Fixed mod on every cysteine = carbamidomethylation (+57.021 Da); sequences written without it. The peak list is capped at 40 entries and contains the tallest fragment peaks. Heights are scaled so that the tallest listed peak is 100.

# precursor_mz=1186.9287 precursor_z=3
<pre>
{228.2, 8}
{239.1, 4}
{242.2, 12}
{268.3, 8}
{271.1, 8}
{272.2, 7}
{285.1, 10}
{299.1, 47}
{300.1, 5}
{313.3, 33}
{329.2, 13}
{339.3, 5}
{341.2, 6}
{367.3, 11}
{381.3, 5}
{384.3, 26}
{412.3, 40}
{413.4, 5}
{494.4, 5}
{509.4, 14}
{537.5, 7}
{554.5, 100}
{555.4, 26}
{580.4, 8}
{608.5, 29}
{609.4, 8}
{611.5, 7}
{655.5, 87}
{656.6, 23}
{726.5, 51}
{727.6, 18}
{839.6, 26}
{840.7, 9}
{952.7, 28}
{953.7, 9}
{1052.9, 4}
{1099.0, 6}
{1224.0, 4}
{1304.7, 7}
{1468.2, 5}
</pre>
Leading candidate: AIGAVPVPTVMN(deam)GGGFGPTGNDYYGNVLLATPQGPR
Assignment confidence: weak
Competing matches: AIGAVPVPTVMNGGGFGPTGN(deam)DYYGNVLLATPQGPR (very weak); AIGAVPVPTVMNGGGFGPTGNDYYGN(deam)VLLATPQGPR (very weak)
The peaks do not settle the modification site.
Peak annotations under the best match: 329.2 is y3 +GPR, 554.5 is y5 +PQ, 655.5 is y6 +T, 726.5 is y7 +A, 839.6 is y8 +L, 952.7 is y9 +L, 242.2 is b3 +AIG, 313.3 is b4 +A, 412.3 is b5 +V, 509.4 is b6 +P, 608.5 is b7 +V, 537.5 is y5-17, 580.4 is a7, 413.4 is b5 M+1, 555.4 is y5 M+1, 609.4 is b7 M+1, 656.6 is y6 M+1, 727.6 is y7 M+1, 840.7 is y8 M+1, 953.7 is y9 M+1

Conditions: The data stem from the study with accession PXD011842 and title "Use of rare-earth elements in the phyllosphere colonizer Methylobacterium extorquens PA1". Sample source (organism): Methylorubrum extorquens PA1. The sample: strain: PA1; material: bacterial cells. The protease used was trypsin. The instrument in this experiment was Orbitrap Fusion; ions were fragmented by HCD. MS2 resolution: low (0.5 m/z tolerance).